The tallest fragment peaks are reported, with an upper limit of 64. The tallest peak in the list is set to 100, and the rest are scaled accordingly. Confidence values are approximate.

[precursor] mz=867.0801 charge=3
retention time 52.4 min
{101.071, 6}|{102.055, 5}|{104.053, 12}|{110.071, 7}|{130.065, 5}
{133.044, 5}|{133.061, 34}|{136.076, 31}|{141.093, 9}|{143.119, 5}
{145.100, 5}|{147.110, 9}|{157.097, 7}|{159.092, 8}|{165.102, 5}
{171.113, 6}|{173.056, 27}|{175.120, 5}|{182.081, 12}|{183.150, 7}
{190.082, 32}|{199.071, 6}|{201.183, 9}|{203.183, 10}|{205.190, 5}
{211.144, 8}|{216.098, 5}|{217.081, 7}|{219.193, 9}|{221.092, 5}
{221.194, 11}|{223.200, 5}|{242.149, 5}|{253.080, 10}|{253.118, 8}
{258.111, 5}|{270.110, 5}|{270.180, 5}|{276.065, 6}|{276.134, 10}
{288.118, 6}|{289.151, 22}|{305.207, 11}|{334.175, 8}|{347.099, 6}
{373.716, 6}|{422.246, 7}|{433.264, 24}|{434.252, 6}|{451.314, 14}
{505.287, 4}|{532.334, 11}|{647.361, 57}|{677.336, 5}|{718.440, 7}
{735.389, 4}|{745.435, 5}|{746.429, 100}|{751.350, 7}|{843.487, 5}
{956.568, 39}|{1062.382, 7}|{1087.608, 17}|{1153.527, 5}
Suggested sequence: [+304.2054]-QVDVPIMTNDDC[+57.0215]DAVYGIVGN [secure]
Mods: an iTRAQ 8-plex tag on the N-terminus and carbamidomethylation on C12
Monoisotopic mass: 2598.2249 Da
Share of listed intensity explained: 65%
Bond coverage: 10 of 20
Protein match: Chymotrypsin BII (P36178)
Organism: Penaeus vannamei
Precursor neutral mass: 2598.218 Da
Cleavage: one end was not made by the enzyme
Residues the ladder does not order: T8-I18
Peak identities:
immonium Q 101.07
immonium M 104.05
immonium C(cam) 133.04
y1 133.06
immonium Y 136.08
int AV-CO 143.12
int VG 157.10
int AV 171.11
y2-NH3 173.06
int PI-CO 183.15
y2 190.08
int PI 211.14
int TN 216.10
int YG 221.09
int GIV 270.18
int DC[+57.0215] 276.07
y3 289.15
int AVY 334.18
int C[+57.0215]DA 347.10
b1 433.26
b2 532.33
b3 647.36
a4 718.44
b4 746.43
b5 843.49
b6 956.57
b7 1087.61

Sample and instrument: Source species: Penaeus vannamei. Recorded for this sample: material: hepatopancreas; treatment: white spot syndrome virus infection; time: 12 h post infection. Protein cleavage by trypsin. Run on Q Exactive HF.